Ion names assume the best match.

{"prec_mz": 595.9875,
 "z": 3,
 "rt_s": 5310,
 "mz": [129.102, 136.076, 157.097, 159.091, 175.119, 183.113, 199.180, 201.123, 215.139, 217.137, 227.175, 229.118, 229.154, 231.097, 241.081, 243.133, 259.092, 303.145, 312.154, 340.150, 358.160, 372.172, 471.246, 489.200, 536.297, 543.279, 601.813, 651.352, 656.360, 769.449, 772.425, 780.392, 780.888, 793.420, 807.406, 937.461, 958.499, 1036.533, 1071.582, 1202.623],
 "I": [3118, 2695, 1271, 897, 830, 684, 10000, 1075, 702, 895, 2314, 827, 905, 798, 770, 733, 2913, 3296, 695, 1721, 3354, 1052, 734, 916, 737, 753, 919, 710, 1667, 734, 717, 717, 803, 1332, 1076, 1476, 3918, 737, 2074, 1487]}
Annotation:
y(2) +HF	303.145
y(8)	958.499
y(9) +I	1071.582
y(9)²⁺	536.297
y(10) +M	1202.623
y(10)²⁺	601.813
y(11)²⁺ +V	651.352
y(13)²⁺ +EE	780.392
b(2) +LI	227.175
a(2)	199.180
int EV-CO	201.123
int IE-CO	215.139
int EV	229.118
int EE-CO	231.097
int EE-H2O	241.081
int IE	243.133
int EE	259.092
int EEV-H2O	340.150
int EEV	358.160
int IEEV	471.246
int EEVM	489.200
y(13)²⁺ 13C	780.888
Interpretation: LIEEVMIGEDKLIHF 0.99
Molecular formula: C82H132N18O24S
Explained intensity: 66%
Cleavages seen: 6 of 14
Organism: Homo sapiens
Precursor neutral mass: 1784.941 Da

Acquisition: Species: Homo sapiens. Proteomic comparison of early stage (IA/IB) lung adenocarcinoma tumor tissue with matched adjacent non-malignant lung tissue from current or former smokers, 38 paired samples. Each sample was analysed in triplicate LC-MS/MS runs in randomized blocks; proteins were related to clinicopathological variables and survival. Recorded for this sample: material: lung tissue; clinical group: adjacent non-malignant lung tissue; method: nanoLC-MS/MS, Q Exactive Plus, data-dependent, label-free. Method used for fragmentation: HCD.